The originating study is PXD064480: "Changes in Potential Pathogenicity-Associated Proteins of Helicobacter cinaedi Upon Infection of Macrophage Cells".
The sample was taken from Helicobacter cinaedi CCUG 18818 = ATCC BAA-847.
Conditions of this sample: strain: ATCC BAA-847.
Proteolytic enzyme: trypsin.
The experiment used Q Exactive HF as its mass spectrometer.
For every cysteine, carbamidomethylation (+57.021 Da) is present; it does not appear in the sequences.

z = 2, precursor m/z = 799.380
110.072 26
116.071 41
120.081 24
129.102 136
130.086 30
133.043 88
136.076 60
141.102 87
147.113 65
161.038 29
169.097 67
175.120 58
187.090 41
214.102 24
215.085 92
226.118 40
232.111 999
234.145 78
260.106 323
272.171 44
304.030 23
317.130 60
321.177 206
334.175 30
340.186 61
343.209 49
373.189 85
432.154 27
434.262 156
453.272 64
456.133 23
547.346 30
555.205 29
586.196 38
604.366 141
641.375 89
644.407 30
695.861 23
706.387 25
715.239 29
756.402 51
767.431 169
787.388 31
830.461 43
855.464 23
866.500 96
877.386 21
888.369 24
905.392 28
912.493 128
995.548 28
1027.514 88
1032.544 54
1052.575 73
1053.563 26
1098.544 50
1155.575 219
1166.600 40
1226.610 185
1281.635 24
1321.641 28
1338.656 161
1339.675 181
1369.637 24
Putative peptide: CVGDNGEVYGIISSK
Assignment confidence: 0.99
Formula: C67H108N18O25S | Share of listed intensity explained: 56% | Backbone bonds with an ion: 12 of 14 | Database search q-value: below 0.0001 | From protein: Translation initiation factor IF-3 (infC, A0AAI8QHA3) | Protein positions: 19-33 | Organism: Helicobacter cinaedi | Order not fixed by the main ion series: C1-V2, N5-G6
Fragment assignments: 129.102 (y1-H2O+) | 130.086 (y1-NH3+) | 133.043 (a1+) | 136.076 (Y immonium) | 147.113 (y1+) | 232.111 (a2+) | 234.145 (y2+) | 260.106 (b2+) | 317.130 (b3+) | 321.177 (y3+) | 334.175 (int. YGI) | 432.154 (b4+) | 434.262 (y4+) | 547.346 (y5+) | 586.196 (b6-NH3+) | 604.366 (y6+) | 715.239 (b7-NH3+) | 767.431 (y7+) | 866.500 (y8+) | 995.548 (y9+) | 1166.600 (y11+) | 1281.635 (y12+) | 1338.656 (y13+)